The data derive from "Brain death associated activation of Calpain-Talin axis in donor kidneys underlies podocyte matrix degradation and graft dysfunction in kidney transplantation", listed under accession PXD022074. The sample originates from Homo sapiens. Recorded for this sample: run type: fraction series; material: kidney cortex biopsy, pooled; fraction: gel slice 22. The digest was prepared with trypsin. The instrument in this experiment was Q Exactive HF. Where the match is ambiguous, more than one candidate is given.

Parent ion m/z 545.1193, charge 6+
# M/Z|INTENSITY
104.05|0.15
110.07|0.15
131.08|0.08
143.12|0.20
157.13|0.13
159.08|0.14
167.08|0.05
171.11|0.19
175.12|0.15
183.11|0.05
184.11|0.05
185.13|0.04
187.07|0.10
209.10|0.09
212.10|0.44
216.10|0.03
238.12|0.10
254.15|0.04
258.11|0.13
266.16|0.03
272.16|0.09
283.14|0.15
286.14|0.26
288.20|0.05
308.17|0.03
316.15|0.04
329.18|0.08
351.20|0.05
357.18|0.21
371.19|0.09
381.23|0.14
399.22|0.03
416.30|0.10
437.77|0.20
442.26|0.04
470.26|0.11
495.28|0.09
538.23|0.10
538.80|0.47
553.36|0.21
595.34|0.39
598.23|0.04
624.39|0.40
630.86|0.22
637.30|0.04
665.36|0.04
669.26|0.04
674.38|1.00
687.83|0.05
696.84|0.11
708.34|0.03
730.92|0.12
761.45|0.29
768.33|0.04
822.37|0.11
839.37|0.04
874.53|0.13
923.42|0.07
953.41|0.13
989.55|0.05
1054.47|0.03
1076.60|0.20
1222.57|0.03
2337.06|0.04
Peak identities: 175.12 [y1 +R], 288.20 [y2 +L], 416.30 [y3 +K], 553.36 [y4 +H], 624.39 [y5 +A], 761.45 [y6 +H], 381.23 [y6++], 874.53 [y7 +L], 437.77 [y7++], 989.55 [y8 +D], 495.28 [y8++], 1076.60 [y9 +S], 538.80 [y9++], 595.34 [y10++ +L], 630.86 [y11++ +A], 674.38 [y12++ +S], 730.92 [y13++ +L], 171.11 [b2 +VA], 286.14 [b3 +D], 357.18 [b4 +A], 470.26 [b5 +L], 696.84 [b14++], 687.83 [b14-H2O++], 143.12 [a2], 329.18 [a4], 131.08 [SA-CO internal], 157.13 [AL-CO internal], 159.08 [SA internal], 184.11 [PN-CO internal], 185.13 [AL internal], 187.07 [AD internal], 209.10 [AH internal], 212.10 [PN internal], 216.10 [TN internal], 254.15 [ALS-H2O internal], 258.11 [ADA internal], 266.16 [HK internal], 272.16 [ALS internal], 283.14 [PNA internal], 308.17 [VAH internal], 316.15 [LSD internal], 371.19 [ADAL internal], 104.05 [M immonium], 110.07 [H immonium]
Hits:
1) VADALTNAVAHVDDMPNALSALSDLHAHKLR, almost certain
Modifications: none
Calculated monoisotopic mass: 3264.6673 Da
Source protein: Hemoglobin subunit alpha (HBA1, P69905)
Protein positions: 63-93
Organism: Homo sapiens
Observed mass: 3264.672 Da
Stretches of unproven order: V1-A2, T6-D14, M15-A18